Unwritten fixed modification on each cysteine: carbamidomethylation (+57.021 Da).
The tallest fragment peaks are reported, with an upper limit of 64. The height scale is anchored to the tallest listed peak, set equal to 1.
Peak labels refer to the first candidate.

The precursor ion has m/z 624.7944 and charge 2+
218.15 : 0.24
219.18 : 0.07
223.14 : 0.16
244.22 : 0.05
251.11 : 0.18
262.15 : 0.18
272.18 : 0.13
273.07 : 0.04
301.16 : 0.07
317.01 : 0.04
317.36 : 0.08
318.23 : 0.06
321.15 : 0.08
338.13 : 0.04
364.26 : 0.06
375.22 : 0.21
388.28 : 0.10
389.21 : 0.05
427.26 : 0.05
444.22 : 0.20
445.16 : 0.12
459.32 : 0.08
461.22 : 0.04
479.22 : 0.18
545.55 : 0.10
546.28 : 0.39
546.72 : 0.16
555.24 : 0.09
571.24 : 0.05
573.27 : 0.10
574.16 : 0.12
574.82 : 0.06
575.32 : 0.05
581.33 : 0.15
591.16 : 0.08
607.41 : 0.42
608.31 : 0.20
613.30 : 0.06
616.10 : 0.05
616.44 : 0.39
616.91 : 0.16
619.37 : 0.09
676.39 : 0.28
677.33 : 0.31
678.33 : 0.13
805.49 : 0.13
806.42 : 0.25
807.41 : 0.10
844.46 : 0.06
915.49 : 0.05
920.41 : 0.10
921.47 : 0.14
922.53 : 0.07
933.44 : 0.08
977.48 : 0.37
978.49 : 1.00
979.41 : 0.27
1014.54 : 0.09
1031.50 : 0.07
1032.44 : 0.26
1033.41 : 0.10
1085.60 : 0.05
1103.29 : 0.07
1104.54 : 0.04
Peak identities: y2 (218.15); y3 (317.36); y4 (388.28); y5 (459.32); y6 (619.37); y7 (676.39); y8 (805.49); y9 (920.41); y10 (977.48); b3 (272.18); b5 (444.22); b6 (573.27); b11 (1031.50); b5-NH3 (427.26); b6-H2O (555.24); b7-NH3 (613.30); a3 (244.22); a4 (301.16)
Assignment: TGIGDEGCAAVAK (confidence 0.99)
Elemental formula: C50H85N15O20S
Precursor mass error: -5.9 ppm
Bonds covered: 9 of 12
Order taken from the database: T1-I3, A12-K13

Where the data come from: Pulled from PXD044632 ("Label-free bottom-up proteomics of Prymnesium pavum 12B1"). The sample is from Prymnesium parvum. Protease used: trypsin. Mass spectrometer Orbitrap Fusion, fragmentation CID. Fragments were measured at unit resolution, so match them within 0.5 m/z.